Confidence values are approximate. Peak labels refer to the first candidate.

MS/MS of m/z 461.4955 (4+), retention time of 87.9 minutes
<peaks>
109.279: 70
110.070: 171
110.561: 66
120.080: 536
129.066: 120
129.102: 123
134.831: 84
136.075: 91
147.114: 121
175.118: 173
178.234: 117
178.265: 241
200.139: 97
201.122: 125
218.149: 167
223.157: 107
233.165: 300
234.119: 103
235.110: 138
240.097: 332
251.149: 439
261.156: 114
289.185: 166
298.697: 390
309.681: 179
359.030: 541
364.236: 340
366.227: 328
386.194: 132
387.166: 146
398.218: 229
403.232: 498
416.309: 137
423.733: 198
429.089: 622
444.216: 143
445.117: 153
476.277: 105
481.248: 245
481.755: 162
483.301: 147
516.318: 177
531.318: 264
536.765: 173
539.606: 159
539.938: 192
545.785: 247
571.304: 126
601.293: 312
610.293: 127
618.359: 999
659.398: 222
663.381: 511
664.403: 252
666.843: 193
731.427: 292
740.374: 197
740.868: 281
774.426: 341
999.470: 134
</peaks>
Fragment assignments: 175.118 (y1 +R); 531.318 (y4 +DKI); 618.359 (y5 +S); 309.681 (y5(2+)); 731.427 (y6 +I); 366.227 (y6(2+)); 423.733 (y7(2+) +D); 481.248 (y8(2+) +D); 610.293 (y10(2+) +EE); 666.843 (y11(2+) +L); 740.374 (y12(2+) +F); 539.606 (y13(3+) +H); 364.236 (b3 +ILH); 200.139 (y3-17(2+)); 536.765 (y9-18(2+)); 601.293 (y10-18(2+)); 398.218 (internal-LHF); 110.070 (imm H); 120.080 (imm F); 539.938 (y13(3+)+i)
Peptide matches:
* ILHFLEEDDISDKIR (0.99)
Bonds covered: 10 of 14; Order not shown by the fragments: D12-I14

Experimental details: Conditions of this sample: organism: Saccharomyces cerevisiae. Digestion of the proteins employed trypsin. Fragment ions were generated by HCD.